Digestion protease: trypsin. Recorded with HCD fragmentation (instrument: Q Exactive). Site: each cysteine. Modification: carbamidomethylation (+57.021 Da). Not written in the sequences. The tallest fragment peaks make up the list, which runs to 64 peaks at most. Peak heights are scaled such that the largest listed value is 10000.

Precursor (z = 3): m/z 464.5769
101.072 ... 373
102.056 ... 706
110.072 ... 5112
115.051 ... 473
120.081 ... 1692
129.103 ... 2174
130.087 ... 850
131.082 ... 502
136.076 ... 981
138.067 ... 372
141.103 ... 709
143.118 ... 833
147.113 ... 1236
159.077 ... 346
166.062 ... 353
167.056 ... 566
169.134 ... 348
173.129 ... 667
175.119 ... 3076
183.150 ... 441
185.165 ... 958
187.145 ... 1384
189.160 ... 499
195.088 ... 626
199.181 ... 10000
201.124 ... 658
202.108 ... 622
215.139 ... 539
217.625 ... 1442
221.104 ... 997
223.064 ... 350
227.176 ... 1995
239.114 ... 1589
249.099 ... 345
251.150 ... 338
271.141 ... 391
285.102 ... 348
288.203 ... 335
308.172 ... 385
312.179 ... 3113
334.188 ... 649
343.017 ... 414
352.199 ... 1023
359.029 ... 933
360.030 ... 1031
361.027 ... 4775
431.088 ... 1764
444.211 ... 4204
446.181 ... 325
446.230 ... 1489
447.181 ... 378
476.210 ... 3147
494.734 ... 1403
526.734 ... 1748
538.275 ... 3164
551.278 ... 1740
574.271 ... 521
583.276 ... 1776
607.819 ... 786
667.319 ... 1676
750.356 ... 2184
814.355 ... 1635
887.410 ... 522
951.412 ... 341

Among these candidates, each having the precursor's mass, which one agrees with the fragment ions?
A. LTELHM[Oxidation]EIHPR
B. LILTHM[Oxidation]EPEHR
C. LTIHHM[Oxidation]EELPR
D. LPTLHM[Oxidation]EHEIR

Selected: B, LILTHM[Oxidation]EPEHR. Totals of matched b and y ions: 2 for A, 10 for B, 2 for C and 2 for D.

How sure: 0.99
Peaks accounted for:
ion	m/z
imm. E	102.056
imm. H	110.072
y1	175.119
int(LT-CO)	187.145
a2	199.181
int(LT)	215.139
int(TH-H2O)	221.104
b2	227.176
int(TH)	239.114
int(HM[Oxidation])	285.102
y2	312.179
int(LTH-H2O)	334.188
int(LTH)	352.199
y7-CH4SO^2+	444.211
y7^2+	476.210
y8-CH4SO^2+	494.734
y8^2+	526.734
y4	538.275
y9-CH4SO^2+	551.278
y9-H2O^2+	574.271
y9^2+	583.276
y5	667.319
y6-CH4SO	750.356
y6	814.355
y7-CH4SO	887.410
y7	951.412